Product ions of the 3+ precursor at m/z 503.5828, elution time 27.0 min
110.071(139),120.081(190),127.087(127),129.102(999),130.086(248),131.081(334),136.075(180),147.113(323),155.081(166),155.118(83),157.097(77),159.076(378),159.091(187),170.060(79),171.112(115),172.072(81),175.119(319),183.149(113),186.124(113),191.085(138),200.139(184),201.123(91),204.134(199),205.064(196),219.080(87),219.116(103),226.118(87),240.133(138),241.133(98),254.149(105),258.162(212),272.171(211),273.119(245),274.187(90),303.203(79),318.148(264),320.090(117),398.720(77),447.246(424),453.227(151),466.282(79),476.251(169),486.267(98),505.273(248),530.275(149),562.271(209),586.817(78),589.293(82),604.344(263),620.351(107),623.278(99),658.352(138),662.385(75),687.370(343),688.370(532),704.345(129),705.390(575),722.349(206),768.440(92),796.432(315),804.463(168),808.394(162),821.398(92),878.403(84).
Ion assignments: 147.113: y1, 505.273: y4, 604.344: y5, 705.390: y6, 804.463: y7, 476.251: y8 2+, 562.271: y10 2+, 704.345: y13 2+, 159.076: b2, 273.119: b3, 129.102: y1-H2O, 130.086: y1-NH3, 687.370: y6-H2O, 688.370: y6-NH3, 530.275: y10-CH4SO 2+, 131.081: a2, 320.090: int GDM(+15.99)
Possible sequences:
1. TGNLGDM(+15.99)VTVSRDK	0.99
Chemical formula: C60H105N19O24S
Calculated monoisotopic mass: 1507.7301 Da
Precursor mass error: -2.3 ppm
Share of listed intensity explained: 45%
Bond coverage: 10 of 13
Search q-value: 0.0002
Protein: Large ribosomal subunit protein eL22 (PANT1444_LOCUS1430, A0A7S0E0Z6)
Residues: 50-63
Neutral mass: 1507.727 Da

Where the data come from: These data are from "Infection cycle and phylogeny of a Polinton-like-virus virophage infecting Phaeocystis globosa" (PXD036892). The sample: method: Q Exactive HF. Peptides were generated by digestion with trypsin. Fragmentation used: HCD.